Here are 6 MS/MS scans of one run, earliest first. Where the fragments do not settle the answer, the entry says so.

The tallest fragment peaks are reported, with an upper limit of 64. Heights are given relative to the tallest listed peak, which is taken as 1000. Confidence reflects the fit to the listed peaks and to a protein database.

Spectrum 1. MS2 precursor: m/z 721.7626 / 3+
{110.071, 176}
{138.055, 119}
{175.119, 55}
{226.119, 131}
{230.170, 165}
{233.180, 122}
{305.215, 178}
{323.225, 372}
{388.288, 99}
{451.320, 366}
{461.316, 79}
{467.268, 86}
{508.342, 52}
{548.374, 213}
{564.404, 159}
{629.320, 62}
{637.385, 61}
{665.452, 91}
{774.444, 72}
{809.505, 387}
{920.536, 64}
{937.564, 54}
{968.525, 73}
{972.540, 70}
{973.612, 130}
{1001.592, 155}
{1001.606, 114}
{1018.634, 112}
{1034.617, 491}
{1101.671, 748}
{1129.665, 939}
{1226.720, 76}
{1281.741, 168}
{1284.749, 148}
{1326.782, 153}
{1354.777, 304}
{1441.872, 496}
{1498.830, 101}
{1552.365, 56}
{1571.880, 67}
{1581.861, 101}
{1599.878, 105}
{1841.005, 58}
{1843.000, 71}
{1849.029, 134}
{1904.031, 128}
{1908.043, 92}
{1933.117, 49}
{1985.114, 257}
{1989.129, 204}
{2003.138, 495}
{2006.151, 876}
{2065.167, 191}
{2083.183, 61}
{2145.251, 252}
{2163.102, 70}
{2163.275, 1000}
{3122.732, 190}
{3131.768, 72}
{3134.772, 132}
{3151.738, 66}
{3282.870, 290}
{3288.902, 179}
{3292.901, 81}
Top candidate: [TMTpro]-RPLTTQQPQSGTLK[TMTpro]
Assignment confidence: near certain, 99%
Error: -0.4 ppm | Taxon: Rattus norvegicus | Stretches of unproven order: P2-Q6, S10-G11
Peak assignments: 451.32 (y1) | 564.40 (y2) | 665.45 (y3) | 809.51 (y5) | 937.56 (y6) | 1034.62 (y7) | 461.32 (b1) | 1001.61 (b6) | 1129.67 (b7) | 1226.72 (b8) | 1354.78 (b9) | 1498.83 (b11) | 1599.88 (b12) | 920.54 (y6-NH3) | 1581.86 (b12-H2O) | 973.61 (a6) | 1101.67 (a7) | 1326.78 (a9) | 1571.88 (a12) | 2163.28 (parent) | 305.22 (tag ion)

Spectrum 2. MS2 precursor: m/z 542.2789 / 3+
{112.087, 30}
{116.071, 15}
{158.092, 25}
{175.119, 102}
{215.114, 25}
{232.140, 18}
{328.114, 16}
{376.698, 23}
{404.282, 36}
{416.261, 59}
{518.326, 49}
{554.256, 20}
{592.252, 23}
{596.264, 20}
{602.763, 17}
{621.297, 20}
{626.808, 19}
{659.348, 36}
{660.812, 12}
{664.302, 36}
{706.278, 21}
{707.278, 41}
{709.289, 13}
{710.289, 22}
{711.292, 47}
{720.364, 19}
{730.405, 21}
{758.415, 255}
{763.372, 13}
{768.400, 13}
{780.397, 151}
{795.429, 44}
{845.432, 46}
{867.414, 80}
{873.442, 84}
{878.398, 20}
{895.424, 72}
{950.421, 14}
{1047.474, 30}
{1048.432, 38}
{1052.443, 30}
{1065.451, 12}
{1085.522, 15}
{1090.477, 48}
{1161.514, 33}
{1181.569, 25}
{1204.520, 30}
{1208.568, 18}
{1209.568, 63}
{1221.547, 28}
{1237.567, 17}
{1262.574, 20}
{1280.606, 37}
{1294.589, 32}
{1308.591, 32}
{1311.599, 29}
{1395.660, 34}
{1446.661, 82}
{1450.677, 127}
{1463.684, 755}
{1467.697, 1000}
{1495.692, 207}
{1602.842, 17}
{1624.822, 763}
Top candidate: [TMTpro]-VNPDDVGGEALGR plus a sodium ion in place of a proton (+21.982 Da), site not determined
Assignment confidence: very likely, 90%
Peak assignments: 175.12 (y1) | 232.14 (y2) | 416.26 (y4) | 659.35 (y7) | 758.42 (y8) | 873.44 (y9) | 554.26 (y11++) | 1221.55 (y12) | 404.28 (b1) | 518.33 (b2) | 867.41 (b5) | 1209.57 (b9) | 1280.61 (b10) | 158.09 (y1-NH3) | 215.11 (y2-NH3) | 1090.48 (y11-NH3) | 1204.52 (y12-NH3) | 602.76 (y12-NH3++) | 1181.57 (a9) | 1624.82 (parent) | 112.09 (imm(R-NH3))

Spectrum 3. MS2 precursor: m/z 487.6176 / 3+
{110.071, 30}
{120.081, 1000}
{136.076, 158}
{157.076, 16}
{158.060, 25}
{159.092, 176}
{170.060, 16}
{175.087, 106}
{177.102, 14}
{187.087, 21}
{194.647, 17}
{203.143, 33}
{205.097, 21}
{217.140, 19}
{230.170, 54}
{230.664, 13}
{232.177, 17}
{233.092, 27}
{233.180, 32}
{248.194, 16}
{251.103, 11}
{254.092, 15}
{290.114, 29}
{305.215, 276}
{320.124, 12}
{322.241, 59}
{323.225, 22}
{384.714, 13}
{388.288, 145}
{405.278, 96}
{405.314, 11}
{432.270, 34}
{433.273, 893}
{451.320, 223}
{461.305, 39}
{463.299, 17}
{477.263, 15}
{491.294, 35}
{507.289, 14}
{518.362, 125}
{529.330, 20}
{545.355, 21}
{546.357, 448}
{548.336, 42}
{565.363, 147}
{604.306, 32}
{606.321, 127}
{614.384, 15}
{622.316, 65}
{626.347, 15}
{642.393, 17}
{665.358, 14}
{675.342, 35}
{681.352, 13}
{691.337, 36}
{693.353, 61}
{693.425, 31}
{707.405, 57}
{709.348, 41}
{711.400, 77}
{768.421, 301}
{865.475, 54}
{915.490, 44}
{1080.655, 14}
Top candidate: [TMTpro]-QIFGD[Dehydrated]YK[TMTpro]
Assignment confidence: very likely, 85%
Also possible: other [long shot, 15%]
Error: -0.7 ppm | Stretches of unproven order: none
Peak assignments: 451.32 (y1) | 614.38 (y2) | 711.40 (y3) | 768.42 (y4) | 384.71 (y4++) | 915.49 (y5) | 433.27 (b1) | 546.36 (b2) | 693.43 (b3) | 529.33 (b2-NH3) | 405.28 (a1) | 518.36 (a2) | 177.10 (internal-FG-CO) | 205.10 (internal-FG) | 120.08 (imm(F)) | 136.08 (imm(Y)) | 305.22 (tag ion)

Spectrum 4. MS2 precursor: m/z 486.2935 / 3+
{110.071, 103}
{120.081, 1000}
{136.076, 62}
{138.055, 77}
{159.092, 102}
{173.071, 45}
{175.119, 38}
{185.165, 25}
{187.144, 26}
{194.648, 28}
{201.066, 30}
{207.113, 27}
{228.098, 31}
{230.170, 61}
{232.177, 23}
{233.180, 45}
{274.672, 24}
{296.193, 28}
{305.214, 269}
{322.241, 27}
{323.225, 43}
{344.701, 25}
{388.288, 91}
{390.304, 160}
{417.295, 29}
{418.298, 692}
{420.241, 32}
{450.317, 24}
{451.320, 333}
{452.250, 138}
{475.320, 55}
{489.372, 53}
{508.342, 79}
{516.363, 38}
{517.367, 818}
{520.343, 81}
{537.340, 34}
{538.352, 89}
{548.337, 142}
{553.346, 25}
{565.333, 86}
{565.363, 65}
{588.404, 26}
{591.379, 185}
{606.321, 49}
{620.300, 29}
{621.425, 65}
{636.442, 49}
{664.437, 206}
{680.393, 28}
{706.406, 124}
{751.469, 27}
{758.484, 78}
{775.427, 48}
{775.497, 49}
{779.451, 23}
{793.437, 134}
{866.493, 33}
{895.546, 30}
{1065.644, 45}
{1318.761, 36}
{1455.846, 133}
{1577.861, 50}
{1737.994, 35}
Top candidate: [TMTpro]-IVFSDAS[Dehydrated]K[TMTpro]
Assignment confidence: likely, 75%
Also possible: other [long shot, 25%]
Peak assignments: 451.32 (y1) | 520.34 (y2) | 591.38 (y3) | 296.19 (y3++) | 706.41 (y4) | 793.44 (y5) | 418.30 (b1) | 517.37 (b2) | 664.44 (b3) | 751.47 (b4) | 866.49 (b5) | 344.70 (y4-H2O++) | 775.43 (y5-H2O) | 390.30 (a1) | 489.37 (a2) | 636.44 (a3) | 120.08 (imm(F)) | 305.21 (tag ion)

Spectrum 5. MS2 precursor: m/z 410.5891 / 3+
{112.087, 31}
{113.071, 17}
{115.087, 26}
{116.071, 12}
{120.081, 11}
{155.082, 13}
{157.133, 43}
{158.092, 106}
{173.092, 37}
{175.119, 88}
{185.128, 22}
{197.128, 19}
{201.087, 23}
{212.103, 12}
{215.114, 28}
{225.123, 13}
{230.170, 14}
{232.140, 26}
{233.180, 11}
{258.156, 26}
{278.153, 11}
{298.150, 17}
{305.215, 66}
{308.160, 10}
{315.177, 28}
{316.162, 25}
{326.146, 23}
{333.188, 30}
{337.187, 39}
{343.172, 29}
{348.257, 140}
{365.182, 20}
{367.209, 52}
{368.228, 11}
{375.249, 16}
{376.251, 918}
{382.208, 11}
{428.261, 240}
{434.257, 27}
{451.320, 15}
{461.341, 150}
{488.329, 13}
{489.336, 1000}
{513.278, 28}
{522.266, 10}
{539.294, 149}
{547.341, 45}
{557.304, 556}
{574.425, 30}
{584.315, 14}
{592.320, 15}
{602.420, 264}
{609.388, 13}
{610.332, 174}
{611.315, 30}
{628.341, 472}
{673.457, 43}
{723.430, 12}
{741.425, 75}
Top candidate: [TMTpro]-AILAELT[Dehydrated]GR
Assignment confidence: long shot, 35%
Also possible: [TMTpro]-AILAE[Dehydrated]LTGR [long shot, 30%]; other [long shot, 35%]
These differ only in where the modification sits.
Peak assignments under the best match: 175.12 (y1) | 232.14 (y2) | 315.18 (y3) | 158.09 (y3++) | 428.26 (y4) | 557.30 (y5) | 628.34 (y6) | 741.43 (y7) | 376.25 (b1) | 489.34 (b2) | 602.42 (b3) | 673.46 (b4) | 215.11 (y2-NH3) | 298.15 (y3-NH3) | 539.29 (y5-H2O) | 610.33 (y6-H2O) | 611.32 (y6-NH3) | 348.26 (a1) | 461.34 (a2) | 574.43 (a3) | 157.13 (internal-LA-CO) | 173.09 (internal-AE-CO) | 185.13 (internal-LA) | 197.13 (internal-LT[Dehydrated]) | 201.09 (internal-AE) | 112.09 (imm(R-NH3)) | 305.22 (tag ion)

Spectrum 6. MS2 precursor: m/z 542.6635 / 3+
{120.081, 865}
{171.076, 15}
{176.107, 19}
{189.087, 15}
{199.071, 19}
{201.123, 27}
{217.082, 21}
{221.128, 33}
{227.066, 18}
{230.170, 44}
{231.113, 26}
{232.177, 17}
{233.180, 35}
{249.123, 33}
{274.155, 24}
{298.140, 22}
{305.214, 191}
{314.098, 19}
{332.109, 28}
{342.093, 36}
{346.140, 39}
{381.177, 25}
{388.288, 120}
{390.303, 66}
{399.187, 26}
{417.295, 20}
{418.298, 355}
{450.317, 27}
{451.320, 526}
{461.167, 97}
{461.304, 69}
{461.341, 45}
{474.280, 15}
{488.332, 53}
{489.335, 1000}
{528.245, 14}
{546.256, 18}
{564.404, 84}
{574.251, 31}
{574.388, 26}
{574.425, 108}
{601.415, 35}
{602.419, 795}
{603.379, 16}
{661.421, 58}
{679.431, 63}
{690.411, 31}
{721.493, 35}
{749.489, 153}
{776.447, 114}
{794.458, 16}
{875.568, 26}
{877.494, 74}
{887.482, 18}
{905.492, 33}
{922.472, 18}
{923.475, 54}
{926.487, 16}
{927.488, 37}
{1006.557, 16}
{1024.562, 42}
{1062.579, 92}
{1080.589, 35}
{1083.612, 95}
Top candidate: [TMTpro]-LAIFT[Dehydrated]DDIK[TMTpro]
Assignment confidence: likely, 75%
Also possible: [TMTpro]-LAIFTD[Dehydrated]DIK[TMTpro] [long shot, 15%]
These differ only in where the modification sits.
Taxon: Rattus norvegicus
Peak assignments under the best match: 451.32 (y1) | 564.40 (y2) | 679.43 (y3) | 794.46 (y4) | 877.49 (y5) | 1024.56 (y6) | 418.30 (b1) | 489.34 (b2) | 602.42 (b3) | 749.49 (b4) | 1062.58 (b7) | 661.42 (y3-H2O) | 776.45 (y4-H2O) | 1006.56 (y6-H2O) | 390.30 (a1) | 461.34 (a2) | 574.43 (a3) | 721.49 (a4) | 171.08 (internal-T[Dehydrated]D-CO) | 199.07 (internal-T[Dehydrated]D) | 231.11 (internal-FT[Dehydrated]) | 314.10 (internal-T[Dehydrated]DD) | 346.14 (internal-FT[Dehydrated]D) | 461.17 (internal-FT[Dehydrated]DD) | 120.08 (imm(F)) | 305.21 (tag ion)

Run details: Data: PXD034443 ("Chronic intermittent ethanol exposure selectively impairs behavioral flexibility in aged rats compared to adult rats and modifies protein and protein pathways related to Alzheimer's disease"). Material from Rattus norvegicus was analysed. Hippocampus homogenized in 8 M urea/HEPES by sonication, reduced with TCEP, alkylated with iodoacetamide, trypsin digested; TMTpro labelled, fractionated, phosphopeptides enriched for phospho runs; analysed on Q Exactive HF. The sample: material: hippocampus; time: aged (70 weeks old at start); tmt mix: ethanol gavage and water gavage rats; fraction: 12. Proteins were subjected to digestion with trypsin. The data come from Q Exactive HF.